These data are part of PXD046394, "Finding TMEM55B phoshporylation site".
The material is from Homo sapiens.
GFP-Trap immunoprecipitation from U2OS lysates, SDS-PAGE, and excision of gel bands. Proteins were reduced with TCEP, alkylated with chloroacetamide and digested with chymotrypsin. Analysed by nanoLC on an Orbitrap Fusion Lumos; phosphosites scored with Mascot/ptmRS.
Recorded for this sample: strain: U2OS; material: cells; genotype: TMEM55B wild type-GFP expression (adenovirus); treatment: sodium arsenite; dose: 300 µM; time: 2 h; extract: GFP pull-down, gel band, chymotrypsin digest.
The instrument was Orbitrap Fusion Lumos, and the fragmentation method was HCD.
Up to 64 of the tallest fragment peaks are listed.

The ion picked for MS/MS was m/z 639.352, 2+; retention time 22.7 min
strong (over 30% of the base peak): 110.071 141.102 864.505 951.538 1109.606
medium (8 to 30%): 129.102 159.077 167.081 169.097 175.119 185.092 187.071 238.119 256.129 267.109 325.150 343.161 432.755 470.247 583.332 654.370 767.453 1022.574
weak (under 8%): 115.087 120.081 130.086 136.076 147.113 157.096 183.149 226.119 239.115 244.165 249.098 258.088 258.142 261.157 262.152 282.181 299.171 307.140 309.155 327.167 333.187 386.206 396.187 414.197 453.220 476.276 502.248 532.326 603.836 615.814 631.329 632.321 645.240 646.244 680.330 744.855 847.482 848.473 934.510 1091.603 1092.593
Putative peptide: APSASPLALHASR [99%]
Chemical formula: C55H92N18O17
Calculated mass: 1276.6888 Da
Explained intensity: 77%
Bond coverage: 12 of 12
Labelled peaks: 110.071: imm. H, 141.102: a2, 157.096: internal PS-CO, 159.077: internal SA, 167.081: internal PS-H2O, 169.097: b2, 175.119: y1, 185.092: internal PS, 238.119: b3-H2O, 256.129: b3, 262.152: y2, 282.181: internal PLA, 299.171: a4, 309.155: b4-H2O, 327.167: b4, 333.187: y3, 343.161: internal PSAS, 386.206: a5, 396.187: b5-H2O, 414.197: b5, 432.755: y8^2, 453.220: y4-NH3, 470.247: y4, 476.276: y9^2, 532.326: internal PLALH, 583.332: y5, 603.836: y12^2, 654.370: y6, 767.453: y7, 847.482: y8-NH3, 864.505: y8, 934.510: y9-NH3, 951.538: y9, 1022.574: y10, 1091.603: y11-H2O, 1109.606: y11